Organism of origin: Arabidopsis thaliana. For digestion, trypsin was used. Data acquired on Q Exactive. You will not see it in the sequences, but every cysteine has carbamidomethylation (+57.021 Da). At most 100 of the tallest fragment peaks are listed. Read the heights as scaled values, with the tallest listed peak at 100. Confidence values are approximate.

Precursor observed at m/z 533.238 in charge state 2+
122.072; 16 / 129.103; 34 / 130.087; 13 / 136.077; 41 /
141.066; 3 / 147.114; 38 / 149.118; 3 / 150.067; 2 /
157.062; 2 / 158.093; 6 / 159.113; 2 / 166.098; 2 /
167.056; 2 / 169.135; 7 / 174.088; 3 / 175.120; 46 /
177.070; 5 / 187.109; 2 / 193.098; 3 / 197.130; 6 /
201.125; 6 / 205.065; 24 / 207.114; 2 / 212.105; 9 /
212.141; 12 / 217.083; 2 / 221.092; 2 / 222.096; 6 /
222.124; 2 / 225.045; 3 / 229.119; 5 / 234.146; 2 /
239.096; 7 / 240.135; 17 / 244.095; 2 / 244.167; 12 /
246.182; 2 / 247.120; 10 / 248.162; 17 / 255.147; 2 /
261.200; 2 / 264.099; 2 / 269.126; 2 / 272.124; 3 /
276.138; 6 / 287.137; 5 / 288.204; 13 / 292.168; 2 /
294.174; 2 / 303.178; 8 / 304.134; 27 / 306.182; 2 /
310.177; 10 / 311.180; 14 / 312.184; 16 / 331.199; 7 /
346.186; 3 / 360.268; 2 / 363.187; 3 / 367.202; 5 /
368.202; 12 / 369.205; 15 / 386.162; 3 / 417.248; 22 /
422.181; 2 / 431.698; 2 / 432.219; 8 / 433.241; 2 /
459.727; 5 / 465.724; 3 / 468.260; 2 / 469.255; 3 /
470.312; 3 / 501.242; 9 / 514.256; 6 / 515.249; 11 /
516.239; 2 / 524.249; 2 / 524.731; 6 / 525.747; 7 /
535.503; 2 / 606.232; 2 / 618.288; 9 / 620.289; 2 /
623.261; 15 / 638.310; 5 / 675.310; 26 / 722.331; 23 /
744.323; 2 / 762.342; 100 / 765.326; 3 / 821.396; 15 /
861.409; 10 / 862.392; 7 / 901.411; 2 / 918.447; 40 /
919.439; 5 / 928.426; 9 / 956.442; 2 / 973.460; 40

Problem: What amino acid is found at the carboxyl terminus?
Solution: Residue: arginine (R).

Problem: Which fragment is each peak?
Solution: 141.066 is b2-CH4SO | 158.093 is y1-NH3 | 175.120 is y1 | 177.070 is a2 | 205.065 is b2 | 240.135 is b3-CH4SO | 244.095 is int GGE | 276.138 is a3 | 303.178 is y3 | 304.134 is b3 | 432.219 is y4 | 501.242 is p-CH4SO²⁺ | 618.288 is y6 | 675.310 is y7 | 744.323 is y8-H2O | 762.342 is y8 | 861.409 is y9 | 901.411 is y10-NH3

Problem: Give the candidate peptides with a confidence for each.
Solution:
- M(+15.99)GVSGGEEGAR - 0.99